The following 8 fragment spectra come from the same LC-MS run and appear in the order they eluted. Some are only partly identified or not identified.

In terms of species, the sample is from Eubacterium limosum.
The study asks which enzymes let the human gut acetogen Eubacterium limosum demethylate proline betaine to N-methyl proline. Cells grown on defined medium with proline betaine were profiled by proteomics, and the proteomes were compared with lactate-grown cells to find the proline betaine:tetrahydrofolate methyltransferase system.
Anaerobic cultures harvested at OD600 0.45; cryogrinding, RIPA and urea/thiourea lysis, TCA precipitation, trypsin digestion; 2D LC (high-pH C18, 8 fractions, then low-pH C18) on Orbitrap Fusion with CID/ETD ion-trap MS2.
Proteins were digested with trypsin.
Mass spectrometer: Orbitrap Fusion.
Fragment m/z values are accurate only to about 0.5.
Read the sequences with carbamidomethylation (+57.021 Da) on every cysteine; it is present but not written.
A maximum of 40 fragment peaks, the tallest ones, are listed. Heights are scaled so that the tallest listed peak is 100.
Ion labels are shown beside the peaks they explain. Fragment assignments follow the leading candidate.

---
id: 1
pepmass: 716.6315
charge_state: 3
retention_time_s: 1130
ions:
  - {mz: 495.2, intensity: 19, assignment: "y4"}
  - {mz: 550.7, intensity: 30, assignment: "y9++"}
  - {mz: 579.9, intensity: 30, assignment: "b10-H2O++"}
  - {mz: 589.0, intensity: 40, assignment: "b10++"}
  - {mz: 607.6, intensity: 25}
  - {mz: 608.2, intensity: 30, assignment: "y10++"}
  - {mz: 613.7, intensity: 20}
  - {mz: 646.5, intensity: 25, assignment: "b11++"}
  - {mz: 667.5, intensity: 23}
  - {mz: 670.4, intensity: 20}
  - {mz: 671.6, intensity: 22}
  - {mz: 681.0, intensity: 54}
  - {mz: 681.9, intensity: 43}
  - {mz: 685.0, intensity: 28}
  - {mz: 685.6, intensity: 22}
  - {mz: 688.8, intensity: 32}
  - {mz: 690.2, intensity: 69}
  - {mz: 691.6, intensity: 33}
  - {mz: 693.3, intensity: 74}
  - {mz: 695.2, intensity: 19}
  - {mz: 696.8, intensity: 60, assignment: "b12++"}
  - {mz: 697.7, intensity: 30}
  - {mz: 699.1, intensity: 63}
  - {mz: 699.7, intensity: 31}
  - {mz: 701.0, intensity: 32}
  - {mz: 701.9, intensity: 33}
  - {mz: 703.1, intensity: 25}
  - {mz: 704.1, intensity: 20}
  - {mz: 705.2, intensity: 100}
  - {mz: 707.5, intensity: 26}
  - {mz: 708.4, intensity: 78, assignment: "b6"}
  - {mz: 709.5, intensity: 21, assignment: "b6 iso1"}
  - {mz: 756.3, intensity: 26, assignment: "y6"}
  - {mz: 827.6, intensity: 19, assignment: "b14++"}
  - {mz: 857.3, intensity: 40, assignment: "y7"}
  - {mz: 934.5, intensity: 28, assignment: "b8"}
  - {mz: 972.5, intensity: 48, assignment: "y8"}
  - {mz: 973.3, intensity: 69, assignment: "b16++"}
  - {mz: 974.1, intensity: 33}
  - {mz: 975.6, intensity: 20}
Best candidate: YRAESTPENQDTCTMCGK - very strong

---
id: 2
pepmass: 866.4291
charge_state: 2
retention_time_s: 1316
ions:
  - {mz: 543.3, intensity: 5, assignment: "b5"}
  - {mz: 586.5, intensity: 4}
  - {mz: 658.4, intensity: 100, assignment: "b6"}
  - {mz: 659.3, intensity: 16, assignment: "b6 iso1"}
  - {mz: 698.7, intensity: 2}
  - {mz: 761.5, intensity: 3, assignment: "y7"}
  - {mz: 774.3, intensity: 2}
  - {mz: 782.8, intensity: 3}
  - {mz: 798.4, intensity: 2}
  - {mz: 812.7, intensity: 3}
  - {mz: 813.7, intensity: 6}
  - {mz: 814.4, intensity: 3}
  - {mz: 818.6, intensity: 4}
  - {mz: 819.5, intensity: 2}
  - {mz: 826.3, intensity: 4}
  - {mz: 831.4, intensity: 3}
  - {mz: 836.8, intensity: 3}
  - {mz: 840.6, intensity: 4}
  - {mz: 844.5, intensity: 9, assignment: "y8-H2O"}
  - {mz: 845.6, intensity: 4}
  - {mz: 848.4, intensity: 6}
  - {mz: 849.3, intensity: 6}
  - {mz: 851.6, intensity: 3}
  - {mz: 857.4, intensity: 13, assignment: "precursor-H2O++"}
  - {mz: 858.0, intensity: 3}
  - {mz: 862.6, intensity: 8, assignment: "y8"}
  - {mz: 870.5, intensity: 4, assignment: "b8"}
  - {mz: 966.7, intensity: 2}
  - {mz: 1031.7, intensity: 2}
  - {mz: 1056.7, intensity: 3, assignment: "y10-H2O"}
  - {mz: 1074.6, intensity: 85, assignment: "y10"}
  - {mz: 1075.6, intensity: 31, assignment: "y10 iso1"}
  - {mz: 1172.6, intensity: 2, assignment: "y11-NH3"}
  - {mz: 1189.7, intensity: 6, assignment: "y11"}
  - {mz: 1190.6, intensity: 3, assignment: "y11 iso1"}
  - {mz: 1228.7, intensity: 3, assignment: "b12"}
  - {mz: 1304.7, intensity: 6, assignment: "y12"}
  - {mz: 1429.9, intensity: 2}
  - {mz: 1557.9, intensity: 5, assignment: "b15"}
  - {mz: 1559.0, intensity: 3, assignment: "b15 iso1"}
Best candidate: SAIRDDPDTTGVSIER - strong

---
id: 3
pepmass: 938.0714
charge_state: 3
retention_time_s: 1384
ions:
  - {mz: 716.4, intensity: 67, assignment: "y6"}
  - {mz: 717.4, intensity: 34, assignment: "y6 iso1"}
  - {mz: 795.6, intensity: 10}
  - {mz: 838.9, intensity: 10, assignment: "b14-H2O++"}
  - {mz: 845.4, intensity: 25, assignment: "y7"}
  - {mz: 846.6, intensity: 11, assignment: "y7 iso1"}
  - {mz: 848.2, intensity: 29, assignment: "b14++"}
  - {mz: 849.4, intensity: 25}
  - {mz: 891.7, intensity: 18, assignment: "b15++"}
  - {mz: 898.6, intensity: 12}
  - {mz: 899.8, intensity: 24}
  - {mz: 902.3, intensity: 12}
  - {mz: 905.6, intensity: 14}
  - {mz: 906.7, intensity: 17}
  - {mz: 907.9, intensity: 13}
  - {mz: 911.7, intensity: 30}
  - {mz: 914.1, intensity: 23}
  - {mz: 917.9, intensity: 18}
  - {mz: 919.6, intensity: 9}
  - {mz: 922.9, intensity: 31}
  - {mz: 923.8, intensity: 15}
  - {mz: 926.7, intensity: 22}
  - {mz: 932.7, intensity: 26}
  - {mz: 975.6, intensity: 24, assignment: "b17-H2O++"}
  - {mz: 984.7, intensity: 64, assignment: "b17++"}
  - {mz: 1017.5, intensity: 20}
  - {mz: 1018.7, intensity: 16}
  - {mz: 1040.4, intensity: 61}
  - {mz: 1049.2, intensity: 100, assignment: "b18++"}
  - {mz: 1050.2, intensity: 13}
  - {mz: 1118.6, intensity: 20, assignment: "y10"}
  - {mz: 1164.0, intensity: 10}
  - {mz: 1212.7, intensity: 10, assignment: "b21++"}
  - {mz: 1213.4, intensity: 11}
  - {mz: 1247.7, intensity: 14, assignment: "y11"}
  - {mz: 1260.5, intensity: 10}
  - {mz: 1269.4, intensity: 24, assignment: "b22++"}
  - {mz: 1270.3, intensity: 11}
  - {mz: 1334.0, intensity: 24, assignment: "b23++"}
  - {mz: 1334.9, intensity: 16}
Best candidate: REETEDDTEEETTESVSEPETIEK - strong

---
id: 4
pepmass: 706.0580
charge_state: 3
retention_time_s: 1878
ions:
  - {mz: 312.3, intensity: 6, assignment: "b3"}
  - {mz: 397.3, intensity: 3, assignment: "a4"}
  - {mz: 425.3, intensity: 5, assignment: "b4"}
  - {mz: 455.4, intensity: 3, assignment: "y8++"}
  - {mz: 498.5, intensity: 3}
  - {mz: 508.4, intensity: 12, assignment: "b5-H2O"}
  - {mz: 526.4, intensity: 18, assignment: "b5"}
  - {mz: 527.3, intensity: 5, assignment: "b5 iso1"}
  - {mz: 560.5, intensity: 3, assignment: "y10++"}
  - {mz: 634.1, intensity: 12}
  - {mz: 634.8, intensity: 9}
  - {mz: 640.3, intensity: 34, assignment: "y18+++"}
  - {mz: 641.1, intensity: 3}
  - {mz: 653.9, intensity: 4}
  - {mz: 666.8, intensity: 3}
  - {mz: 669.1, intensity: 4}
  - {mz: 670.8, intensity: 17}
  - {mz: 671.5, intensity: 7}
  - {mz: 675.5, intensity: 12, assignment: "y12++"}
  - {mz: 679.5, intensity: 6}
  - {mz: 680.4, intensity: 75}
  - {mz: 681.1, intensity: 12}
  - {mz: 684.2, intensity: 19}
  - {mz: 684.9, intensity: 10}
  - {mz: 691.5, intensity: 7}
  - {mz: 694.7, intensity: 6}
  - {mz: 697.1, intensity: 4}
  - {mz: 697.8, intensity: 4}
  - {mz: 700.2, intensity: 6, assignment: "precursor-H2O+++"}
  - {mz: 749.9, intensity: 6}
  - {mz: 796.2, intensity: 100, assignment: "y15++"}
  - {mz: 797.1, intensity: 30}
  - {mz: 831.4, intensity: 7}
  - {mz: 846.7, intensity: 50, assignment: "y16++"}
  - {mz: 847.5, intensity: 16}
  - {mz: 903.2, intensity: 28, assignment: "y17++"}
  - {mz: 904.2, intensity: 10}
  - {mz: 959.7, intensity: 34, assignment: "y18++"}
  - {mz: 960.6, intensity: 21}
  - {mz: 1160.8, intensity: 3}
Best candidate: VVILTPSGMVPIPGNHSLER - strong

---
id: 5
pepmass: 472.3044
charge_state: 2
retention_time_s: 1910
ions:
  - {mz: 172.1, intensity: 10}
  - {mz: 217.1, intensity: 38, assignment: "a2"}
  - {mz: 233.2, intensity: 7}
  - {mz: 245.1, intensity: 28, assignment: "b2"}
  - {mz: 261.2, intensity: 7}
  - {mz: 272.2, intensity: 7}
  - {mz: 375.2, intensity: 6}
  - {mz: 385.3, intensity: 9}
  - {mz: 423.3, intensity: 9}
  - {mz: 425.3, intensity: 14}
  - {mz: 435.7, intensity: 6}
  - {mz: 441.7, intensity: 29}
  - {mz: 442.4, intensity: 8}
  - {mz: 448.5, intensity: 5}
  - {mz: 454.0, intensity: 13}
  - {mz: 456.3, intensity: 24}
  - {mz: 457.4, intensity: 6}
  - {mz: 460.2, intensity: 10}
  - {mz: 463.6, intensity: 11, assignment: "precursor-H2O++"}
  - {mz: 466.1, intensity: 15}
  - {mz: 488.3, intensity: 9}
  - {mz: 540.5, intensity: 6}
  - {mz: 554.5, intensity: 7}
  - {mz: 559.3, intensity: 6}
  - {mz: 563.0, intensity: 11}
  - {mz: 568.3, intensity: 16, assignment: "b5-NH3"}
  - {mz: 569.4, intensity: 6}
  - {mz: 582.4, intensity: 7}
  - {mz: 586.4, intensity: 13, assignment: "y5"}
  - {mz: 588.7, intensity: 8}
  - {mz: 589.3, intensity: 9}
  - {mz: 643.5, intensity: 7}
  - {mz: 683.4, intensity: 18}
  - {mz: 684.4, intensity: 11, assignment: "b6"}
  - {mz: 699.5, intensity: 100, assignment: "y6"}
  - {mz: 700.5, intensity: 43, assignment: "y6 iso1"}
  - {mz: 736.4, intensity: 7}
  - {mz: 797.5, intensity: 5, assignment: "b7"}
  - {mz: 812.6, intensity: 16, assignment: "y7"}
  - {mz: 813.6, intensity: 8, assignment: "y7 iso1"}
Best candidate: MLLNIVIK - very strong

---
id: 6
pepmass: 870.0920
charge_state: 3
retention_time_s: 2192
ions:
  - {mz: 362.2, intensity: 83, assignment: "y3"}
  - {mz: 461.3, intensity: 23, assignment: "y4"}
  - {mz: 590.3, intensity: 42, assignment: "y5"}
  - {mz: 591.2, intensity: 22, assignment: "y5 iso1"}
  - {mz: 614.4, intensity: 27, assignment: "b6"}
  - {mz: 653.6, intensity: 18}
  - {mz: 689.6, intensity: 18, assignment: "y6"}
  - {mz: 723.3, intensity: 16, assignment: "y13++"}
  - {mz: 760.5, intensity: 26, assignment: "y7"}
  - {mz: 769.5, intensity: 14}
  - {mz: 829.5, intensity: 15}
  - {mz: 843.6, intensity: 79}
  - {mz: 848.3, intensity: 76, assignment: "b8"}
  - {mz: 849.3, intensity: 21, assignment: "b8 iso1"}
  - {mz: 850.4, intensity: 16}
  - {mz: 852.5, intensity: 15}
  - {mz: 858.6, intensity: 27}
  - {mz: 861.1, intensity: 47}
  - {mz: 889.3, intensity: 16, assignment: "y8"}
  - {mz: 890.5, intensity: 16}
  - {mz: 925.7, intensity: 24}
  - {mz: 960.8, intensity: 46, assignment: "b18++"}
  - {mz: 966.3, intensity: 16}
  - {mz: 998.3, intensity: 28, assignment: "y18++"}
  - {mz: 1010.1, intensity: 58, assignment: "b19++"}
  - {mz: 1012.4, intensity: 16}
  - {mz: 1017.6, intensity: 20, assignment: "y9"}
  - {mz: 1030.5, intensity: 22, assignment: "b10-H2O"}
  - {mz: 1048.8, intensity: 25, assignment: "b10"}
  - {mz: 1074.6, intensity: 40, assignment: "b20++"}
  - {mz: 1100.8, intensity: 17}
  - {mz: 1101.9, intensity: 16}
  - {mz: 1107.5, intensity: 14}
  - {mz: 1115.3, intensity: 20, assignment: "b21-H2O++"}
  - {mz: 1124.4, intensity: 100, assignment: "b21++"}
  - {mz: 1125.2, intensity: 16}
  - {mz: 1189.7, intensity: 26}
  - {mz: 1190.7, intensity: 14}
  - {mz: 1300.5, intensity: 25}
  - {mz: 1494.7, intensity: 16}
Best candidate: TAVNDISFTVDADELQEAVEVSQK - strong

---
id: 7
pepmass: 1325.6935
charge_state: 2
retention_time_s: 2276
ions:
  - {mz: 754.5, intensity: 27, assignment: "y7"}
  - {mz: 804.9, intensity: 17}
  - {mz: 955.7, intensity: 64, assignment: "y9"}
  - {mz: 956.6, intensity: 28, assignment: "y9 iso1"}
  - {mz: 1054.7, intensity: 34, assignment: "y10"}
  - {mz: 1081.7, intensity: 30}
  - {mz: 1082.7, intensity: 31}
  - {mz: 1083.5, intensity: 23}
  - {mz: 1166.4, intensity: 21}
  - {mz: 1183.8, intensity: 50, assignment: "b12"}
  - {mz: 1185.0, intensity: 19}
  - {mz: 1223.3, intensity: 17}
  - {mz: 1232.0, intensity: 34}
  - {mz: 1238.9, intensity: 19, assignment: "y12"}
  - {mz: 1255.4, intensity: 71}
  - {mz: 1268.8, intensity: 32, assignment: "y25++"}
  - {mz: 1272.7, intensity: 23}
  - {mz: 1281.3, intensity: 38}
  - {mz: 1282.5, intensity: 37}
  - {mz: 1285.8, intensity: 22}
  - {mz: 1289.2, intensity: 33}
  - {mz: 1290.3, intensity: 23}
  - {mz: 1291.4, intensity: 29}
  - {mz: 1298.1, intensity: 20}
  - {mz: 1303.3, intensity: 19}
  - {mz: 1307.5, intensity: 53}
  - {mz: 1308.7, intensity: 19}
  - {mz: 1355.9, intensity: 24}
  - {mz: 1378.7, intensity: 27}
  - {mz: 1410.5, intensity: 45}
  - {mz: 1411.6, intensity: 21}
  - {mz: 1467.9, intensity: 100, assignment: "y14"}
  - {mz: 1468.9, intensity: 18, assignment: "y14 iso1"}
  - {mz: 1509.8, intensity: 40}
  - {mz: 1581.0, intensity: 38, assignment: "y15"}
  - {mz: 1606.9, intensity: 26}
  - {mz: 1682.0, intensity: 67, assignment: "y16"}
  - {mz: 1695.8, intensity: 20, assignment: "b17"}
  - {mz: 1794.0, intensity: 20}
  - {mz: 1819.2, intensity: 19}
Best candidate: NYGGGYSGNVTITQALVNSLNIPAVK - strong

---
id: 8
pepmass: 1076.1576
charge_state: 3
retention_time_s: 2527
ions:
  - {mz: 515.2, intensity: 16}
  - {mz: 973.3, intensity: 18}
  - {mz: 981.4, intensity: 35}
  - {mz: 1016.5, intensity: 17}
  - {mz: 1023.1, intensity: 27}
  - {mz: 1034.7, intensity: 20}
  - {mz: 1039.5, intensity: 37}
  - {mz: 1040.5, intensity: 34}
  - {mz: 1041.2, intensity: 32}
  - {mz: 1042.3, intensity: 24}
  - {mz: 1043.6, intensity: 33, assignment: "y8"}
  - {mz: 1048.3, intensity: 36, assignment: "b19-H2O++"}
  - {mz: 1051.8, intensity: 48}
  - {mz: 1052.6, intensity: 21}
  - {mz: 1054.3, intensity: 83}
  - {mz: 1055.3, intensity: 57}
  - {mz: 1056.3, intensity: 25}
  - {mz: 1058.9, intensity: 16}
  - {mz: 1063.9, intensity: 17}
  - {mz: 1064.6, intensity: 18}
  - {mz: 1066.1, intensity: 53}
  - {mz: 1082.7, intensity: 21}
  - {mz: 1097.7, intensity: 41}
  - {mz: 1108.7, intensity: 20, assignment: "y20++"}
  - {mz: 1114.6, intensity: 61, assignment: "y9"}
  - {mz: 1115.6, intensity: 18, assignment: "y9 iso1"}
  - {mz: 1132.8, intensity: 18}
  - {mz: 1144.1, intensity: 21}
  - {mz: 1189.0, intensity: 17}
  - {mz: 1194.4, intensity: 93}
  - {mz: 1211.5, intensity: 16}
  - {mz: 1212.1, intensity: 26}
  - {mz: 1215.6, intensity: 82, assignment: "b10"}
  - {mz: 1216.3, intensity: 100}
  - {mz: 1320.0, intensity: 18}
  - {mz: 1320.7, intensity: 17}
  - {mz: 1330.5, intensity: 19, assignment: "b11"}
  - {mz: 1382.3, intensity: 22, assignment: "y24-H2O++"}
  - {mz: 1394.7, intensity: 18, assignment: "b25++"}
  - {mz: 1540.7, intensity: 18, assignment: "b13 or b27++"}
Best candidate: ANFLCNQYGM[+15.9949]DPITLGSTIACAMELYEK - weak